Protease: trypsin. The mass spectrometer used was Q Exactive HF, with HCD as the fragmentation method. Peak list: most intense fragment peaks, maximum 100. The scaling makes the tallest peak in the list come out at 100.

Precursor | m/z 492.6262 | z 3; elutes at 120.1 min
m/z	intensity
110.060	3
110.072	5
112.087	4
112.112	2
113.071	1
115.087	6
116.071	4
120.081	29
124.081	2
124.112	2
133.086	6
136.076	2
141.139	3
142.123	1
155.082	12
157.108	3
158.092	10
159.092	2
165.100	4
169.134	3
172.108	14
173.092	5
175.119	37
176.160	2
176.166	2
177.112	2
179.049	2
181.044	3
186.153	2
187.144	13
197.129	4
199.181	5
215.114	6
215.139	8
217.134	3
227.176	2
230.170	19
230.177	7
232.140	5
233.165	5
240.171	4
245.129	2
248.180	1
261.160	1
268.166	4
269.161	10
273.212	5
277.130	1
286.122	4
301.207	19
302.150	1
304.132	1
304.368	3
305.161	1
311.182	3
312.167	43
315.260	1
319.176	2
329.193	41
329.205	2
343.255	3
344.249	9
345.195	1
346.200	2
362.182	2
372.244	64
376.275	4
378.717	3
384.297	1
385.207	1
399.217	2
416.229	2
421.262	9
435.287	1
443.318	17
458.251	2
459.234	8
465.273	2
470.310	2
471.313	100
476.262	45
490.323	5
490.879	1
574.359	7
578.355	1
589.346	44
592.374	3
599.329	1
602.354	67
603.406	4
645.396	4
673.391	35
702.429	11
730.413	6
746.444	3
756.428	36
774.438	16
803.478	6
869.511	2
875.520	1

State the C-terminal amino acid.
R, arginine.

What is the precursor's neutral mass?
From (m/z − 1.00728) × 3 we get 1474.857 Da.

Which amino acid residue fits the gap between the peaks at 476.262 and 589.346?
The gap comes to 113.084. The residue that fits is leucine or isoleucine (L/I), residue mass 113.084.

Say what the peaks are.
112.09 = immonium R-NH3, 120.08 = immonium F, 155.08 = internal-PG, 157.11 = y1-H2O, 158.09 = y1-NH3, 165.10 = y3++, 173.09 = internal-AT, 175.12 = y1, 187.14 = internal-TL-CO, 197.13 = internal-TL-H2O, 199.18 = internal-LL-CO, 215.11 = y2-NH3, 215.14 = internal-TL, 217.13 = internal-FP-CO, 227.18 = internal-LL, 230.17 = cleaved tag, 232.14 = y2, 233.17 = internal-LF-CO, 245.13 = internal-FP, 261.16 = internal-LF, 273.21 = a1, 286.12 = internal-MAT-H2O, 301.21 = b1, 302.15 = internal-FPG, 304.13 = internal-MAT, 311.18 = y3-H2O, 312.17 = y3-NH3, 329.19 = y3, 344.25 = a2, 372.24 = b2, 443.32 = a3, 458.25 = y4-H2O, 459.23 = y4-NH3, 471.31 = b3, 476.26 = y4, 574.36 = a4, 589.35 = y5, 602.35 = b4, 645.40 = a5, 673.39 = b5, 702.43 = y6, 746.44 = a6, 756.43 = b6-H2O, 774.44 = b6, 803.48 = y7, 869.51 = b7-H2O

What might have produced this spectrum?
[TMT6plex]-AAVMATLLFPGR (confidence 99%)